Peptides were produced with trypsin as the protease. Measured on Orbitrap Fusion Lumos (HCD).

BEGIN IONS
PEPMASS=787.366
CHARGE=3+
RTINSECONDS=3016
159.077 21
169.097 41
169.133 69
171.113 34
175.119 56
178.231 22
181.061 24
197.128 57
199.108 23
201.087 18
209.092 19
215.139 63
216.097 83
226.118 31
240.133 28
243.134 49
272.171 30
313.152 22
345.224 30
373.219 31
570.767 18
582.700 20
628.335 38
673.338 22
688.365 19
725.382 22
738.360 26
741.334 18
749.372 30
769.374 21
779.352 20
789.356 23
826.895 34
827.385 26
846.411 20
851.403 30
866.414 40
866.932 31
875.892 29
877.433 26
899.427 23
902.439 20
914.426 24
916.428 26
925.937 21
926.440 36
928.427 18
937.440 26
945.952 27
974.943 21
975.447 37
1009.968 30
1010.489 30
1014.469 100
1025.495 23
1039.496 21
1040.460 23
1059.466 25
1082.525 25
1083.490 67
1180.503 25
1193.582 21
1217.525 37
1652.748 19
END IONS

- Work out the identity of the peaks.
  175.119 y_1 +R | 345.224 y_3 +GL | 628.335 y_6 +APD | 1014.469 y_9 +PC[Carbamidomethyl]E | 875.892 y_15^2+ | 974.943 y_17^2+ +PT | 216.097 b_2 +SQ | 313.152 b_3 +P | 1083.490 y_10-98 | 826.895 y_15-98^2+ | 877.433 y_16-98^2+ | 925.937 y_17-98^2+ | 926.440 y_17-98^2+ iso1 | 975.447 y_17^2+ iso1

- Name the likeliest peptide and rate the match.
  SQPVPTPVMNKS[Phospho]PC[Carbamidomethyl]EAPDGLR (99%)

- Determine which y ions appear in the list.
  y1, y3, y6, y9, y15 and y17.

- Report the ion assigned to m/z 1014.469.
  What appears at m/z 1014.469 is y_9, namely the last 9 residues (PCEAPDGLR), charge 1+.

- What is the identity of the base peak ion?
  m/z 1014.469 = y_9; the last 9 residues (PCEAPDGLR), charge 1+.